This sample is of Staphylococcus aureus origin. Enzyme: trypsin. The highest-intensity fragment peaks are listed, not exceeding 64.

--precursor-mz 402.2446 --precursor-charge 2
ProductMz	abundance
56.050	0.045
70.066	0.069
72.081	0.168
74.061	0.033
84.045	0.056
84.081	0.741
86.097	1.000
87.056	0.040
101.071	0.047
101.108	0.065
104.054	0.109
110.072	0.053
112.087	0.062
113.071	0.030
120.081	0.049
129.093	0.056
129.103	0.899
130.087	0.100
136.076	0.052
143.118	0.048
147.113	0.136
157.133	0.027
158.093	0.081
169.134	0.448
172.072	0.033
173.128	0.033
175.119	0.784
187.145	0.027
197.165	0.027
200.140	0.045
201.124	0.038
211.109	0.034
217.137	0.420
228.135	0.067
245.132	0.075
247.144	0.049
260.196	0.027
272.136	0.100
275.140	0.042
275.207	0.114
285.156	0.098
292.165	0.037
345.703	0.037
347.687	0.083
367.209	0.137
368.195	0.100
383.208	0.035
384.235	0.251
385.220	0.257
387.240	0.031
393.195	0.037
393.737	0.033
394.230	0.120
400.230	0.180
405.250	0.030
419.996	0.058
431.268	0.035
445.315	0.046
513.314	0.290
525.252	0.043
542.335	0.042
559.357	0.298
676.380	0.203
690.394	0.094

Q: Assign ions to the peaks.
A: 147.113 y1 | 275.207 y2 | 445.315 y4 | 559.357 y5 | 690.394 y6 | 345.703 y6++ | 245.132 b2 | 129.103 y1-H2O | 130.087 y1-NH3 | 542.335 y5-NH3 | 217.137 a2 | 393.737 precursor-NH3++ | 285.156 internal NGL | 84.081 imm K-NH3 | 86.097 imm L/I | 87.056 imm N | 101.108 imm K | 104.054 imm M

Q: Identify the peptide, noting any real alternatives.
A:
1. LMNGLKK, 0.98
Likely co-fragmented peptide: KYLGPAR, charge 2, m/z 402.74; its peaks: 175.119 y1 | 292.165 b2 | 400.230 y4 | 405.250 b3 | 513.314 y5 | 676.380 y6